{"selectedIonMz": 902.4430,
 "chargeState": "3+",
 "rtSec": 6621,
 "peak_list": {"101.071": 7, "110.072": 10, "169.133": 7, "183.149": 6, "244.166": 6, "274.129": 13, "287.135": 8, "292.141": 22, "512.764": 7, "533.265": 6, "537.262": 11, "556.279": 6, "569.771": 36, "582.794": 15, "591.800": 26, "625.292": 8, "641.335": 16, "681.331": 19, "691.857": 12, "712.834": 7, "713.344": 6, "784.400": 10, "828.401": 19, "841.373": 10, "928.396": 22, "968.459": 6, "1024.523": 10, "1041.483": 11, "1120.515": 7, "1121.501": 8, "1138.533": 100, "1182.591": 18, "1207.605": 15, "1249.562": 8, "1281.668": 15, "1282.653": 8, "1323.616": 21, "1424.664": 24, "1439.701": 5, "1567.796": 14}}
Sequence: GPHPGPGLDPVSAVTGQPLSC(cam)PNHEGK
Match probability: 99%
Modifications: carbamidomethylation on C21 | Elemental formula: C116H181N35O38S | Precursor mass error: +1.6 ppm | Bonds covered: 12 of 26 | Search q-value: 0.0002 | Protein: RING-type E3 ubiquitin transferase (TRIM3, A0A8V0X2Y8) | Neutral mass: 2704.307 Da
Peaks accounted for:
681.331,y6
841.373,y7
928.396,y8
1041.483,y9
1138.533,y10
569.771,y10^2
1323.616,y12
1424.664,y13
712.834,y13^2
1207.605,y24^2
292.141,b3
828.401,b9
1024.523,b11
512.764,b11^2
556.279,b12^2
1182.591,b13
591.800,b13^2
1281.668,b14
641.335,b14^2
691.857,b15^2
1567.796,b17
784.400,b17^2
1120.515,y10-H2O
1121.501,y10-NH3
1249.562,y11-NH3
625.292,y11-NH3^2
274.129,b3-H2O
582.794,b13-H2O^2
287.135,int(TGQ)
101.071,imm. Q
110.072,imm. H

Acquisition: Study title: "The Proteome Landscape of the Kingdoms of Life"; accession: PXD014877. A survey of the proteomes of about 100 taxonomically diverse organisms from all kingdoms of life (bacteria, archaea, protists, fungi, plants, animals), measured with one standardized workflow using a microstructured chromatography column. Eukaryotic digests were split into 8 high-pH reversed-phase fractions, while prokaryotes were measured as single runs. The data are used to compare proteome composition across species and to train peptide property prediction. The protein sample was treated with trypsin for digestion. Acquisition details: instrument Q Exactive, fragmentation HCD.